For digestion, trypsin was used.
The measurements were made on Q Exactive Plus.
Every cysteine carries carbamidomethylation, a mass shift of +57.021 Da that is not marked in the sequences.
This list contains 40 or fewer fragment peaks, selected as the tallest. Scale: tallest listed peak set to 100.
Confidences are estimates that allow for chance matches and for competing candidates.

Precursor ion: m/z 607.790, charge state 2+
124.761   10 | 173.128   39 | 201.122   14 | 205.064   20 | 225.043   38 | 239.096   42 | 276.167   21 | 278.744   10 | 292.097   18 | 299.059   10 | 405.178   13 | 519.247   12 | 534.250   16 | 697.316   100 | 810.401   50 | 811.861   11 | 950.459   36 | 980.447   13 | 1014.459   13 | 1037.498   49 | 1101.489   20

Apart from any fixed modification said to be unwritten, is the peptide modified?
Yes, the peptide is modified: oxidation on M4.

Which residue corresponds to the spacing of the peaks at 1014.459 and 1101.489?
The gap amounts to 87.030; the matching residue is serine (S) at residue mass 87.032.

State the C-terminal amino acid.
Arginine, i.e. R.

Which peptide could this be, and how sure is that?
1) ISGM[+15.9949]IYEETR	secure

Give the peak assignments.
y_2 276.167, y_4 534.250, y_5 697.316, y_6 810.401, y_8 1014.459, y_9 1101.489, b_2 201.122, b_4 405.178, y_8-CH4SO 950.459, a_2 173.128, int GM[+15.9949] 205.064, int SGM[+15.9949] 292.097

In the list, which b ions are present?
b2 and b4.

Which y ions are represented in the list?
y2, y4, y5, y6, y8 and y9.